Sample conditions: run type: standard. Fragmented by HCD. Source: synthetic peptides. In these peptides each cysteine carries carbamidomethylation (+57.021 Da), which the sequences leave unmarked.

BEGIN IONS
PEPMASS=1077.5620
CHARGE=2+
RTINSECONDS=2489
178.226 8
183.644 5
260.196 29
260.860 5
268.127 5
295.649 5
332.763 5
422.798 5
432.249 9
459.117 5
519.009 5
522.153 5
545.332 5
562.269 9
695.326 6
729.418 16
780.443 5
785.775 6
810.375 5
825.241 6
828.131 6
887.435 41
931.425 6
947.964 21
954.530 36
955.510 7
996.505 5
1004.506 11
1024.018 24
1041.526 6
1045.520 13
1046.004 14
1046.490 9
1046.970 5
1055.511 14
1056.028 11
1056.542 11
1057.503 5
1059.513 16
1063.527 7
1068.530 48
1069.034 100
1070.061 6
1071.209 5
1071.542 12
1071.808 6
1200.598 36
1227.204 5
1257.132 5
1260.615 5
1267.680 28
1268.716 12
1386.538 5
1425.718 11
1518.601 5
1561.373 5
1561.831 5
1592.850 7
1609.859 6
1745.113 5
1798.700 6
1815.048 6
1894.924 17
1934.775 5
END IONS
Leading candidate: NRQYPLDALEPQPSIGDIK (0.99)
PTMs: none
Monoisotopic mass: 2153.1117 Da
Explained intensity: 50%
Precursor neutral mass: 2153.109 Da
Residues whose order the peaks leave open: N1-Y4, P5-D7, A8-L9, P11-Q12, P13-S14, G16-D17
Fragment matches: 260.196 (y2), 432.249 (y4), 545.332 (y5), 562.269 (b4), 729.418 (y7), 887.435 (b7), 947.964 (b17++), 954.530 (y9), 1004.506 (b18++), 1069.034 (precursor-NH3++), 1071.542 (b9), 1200.598 (b10), 1267.680 (y12), 1425.718 (b12), 1592.850 (y15), 1894.924 (b17)